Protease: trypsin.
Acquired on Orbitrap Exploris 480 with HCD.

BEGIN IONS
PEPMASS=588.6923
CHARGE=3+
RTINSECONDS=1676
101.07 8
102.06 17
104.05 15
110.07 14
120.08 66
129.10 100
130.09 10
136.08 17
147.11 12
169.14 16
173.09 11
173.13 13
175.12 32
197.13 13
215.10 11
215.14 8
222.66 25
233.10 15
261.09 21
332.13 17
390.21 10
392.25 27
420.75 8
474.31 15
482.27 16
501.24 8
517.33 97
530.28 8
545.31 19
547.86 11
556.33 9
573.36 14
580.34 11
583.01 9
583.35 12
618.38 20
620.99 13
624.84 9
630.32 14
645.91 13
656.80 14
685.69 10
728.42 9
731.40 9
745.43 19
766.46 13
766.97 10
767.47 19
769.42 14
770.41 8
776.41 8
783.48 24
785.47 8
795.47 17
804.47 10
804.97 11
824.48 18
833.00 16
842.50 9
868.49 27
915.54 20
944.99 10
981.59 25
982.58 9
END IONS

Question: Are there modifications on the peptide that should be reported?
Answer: No, there is none to report.

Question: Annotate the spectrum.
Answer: 175.12 y_1; 222.66 y_3^2; 573.36 y_4; 783.48 y_6; 392.25 y_6^2; 547.86 y_9^2; 474.31 y_12^3; 517.33 y_13^3; 833.00 y_14^2; 215.10 b_2; 769.42 b_7; 868.49 b_8; 981.59 b_9; 795.47 b_14^2; 556.33 y_4-NH3; 766.46 y_6-NH3; 645.91 y_11-NH3^2; 766.97 y_13-NH3^2; 824.48 y_14-NH3^2; 583.01 parent-NH3^3; 102.06 imm. E; 583.35 parent-NH3^3 M+1

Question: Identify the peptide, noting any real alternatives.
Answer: VDELGRVVLPIELRR
How sure: 99%